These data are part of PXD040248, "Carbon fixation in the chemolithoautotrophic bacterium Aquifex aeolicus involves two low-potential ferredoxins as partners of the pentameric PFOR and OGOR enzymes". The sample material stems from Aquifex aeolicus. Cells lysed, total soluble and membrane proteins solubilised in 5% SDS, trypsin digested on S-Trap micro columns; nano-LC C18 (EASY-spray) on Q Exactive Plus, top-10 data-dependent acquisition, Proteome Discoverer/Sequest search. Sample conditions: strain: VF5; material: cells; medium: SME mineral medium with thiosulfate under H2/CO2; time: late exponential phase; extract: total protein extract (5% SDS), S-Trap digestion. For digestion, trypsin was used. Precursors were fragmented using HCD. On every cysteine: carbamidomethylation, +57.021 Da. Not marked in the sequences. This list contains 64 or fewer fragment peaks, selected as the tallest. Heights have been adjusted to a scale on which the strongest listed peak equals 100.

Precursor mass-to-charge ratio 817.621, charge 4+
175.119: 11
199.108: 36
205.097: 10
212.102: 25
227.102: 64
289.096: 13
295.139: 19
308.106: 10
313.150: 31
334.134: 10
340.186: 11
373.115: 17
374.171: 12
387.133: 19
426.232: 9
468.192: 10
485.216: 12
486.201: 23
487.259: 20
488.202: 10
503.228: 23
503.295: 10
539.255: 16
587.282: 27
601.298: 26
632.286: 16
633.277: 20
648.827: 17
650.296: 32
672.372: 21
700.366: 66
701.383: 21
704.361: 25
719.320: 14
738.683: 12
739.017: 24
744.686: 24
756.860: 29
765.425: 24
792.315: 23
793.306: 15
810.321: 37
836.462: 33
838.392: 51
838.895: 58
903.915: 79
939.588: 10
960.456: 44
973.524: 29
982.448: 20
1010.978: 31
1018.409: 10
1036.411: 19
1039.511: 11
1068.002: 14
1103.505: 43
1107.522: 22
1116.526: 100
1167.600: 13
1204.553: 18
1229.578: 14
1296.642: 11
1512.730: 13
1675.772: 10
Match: QCTLFCPEPNTLMYTDEGHHAYVNTLR
Confidence: secure, 99%
Modified residues: only the fixed ones
Calculated mass: 3266.4583 Da
Bonds covered: 18 of 26
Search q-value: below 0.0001
From protein: Ferredoxin oxidoreductase 1 subunit ForD (forD1, O67251)
Residues: 19-45
Order not shown by the fragments: Q1-C2, T3-L4, P7-E8, T15-D16, G18-H19, Y22-V23, N24-L26
Ions assigned:
175.119: 11 y1
199.108: 36 internal PE-CO
205.097: 10 unassigned
212.102: 25 internal PN
227.102: 64 internal PE
289.096: 13 b2
295.139: 19 internal PNT-H2O
308.106: 10 internal FC
313.150: 31 internal PNT
334.134: 10 unassigned
340.186: 11 unassigned
373.115: 17 b3-NH3
374.171: 12 unassigned
387.133: 19 internal CPE
426.232: 9 internal PNTL
468.192: 10 unassigned
485.216: 12 b4-H2O
486.201: 23 b4-NH3
487.259: 20 y8++
488.202: 10 unassigned
503.228: 23 b4
503.295: 10 y4
539.255: 16 unassigned
587.282: 27 unassigned
601.298: 26 unassigned
632.286: 16 b5-H2O
633.277: 20 unassigned
648.827: 17 y11++
650.296: 32 b5
672.372: 21 unassigned
700.366: 66 unassigned
701.383: 21 unassigned
704.361: 25 unassigned
719.320: 14 unassigned
738.683: 12 unassigned
739.017: 24 unassigned
744.686: 24 y19+++
756.860: 29 y13++
765.425: 24 y6
792.315: 23 b6-H2O
793.306: 15 b6-NH3
810.321: 37 b6
836.462: 33 y7
838.392: 51 y14++
838.895: 58 y14++ isotope
903.915: 79 y15++
939.588: 10 unassigned
960.456: 44 y16++
973.524: 29 y8
982.448: 20 unassigned
1010.978: 31 y17++
1018.409: 10 b8-H2O
1036.411: 19 b8
1039.511: 11 unassigned
1068.002: 14 y18++
1103.505: 43 unassigned
1107.522: 22 y19-H2O++
1116.526: 100 y19++
1167.600: 13 y10
1204.553: 18 unassigned
1229.578: 14 y21++
1296.642: 11 y11
1512.730: 13 y13
1675.772: 10 y14